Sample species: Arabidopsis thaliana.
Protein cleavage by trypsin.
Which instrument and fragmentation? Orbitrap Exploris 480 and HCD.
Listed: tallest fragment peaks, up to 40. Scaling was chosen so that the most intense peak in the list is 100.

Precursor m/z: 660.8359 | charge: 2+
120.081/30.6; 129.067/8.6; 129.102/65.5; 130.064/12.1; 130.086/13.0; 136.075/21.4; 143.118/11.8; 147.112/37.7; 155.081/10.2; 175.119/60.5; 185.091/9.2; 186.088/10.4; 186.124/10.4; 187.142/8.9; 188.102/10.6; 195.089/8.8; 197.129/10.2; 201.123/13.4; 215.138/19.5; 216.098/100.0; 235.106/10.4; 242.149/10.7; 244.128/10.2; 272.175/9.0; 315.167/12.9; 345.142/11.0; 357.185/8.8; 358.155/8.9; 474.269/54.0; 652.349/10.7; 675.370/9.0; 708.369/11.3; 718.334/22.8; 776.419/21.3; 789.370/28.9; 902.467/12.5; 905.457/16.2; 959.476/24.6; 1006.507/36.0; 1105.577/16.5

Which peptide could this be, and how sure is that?
1) TNVTETSAADLAK (confident)

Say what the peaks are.
216.098 b2; 129.102 y1-H2O; 147.112 y1; 1006.507 y10; 776.419 y8; 1105.577 y11; 905.457 y9; 201.123 y2-NH3; 130.086 y1-NH3; 315.167 b3; 345.142 int(SAAD); 188.102 a2; 675.370 y7

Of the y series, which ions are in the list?
y1, y7, y8, y9, y10 and y11.

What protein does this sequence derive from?
At1g63610 (F24D7.19, Q9CAC8), residues 288 to 300 (shared; other genes: 2).

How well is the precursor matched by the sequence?
Since the calculated m/z is 660.8357, the error works out to +0.3 ppm.

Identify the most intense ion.
The signal at m/z 216.098 is annotated b2: the first 2 residues (TN), charge 1+.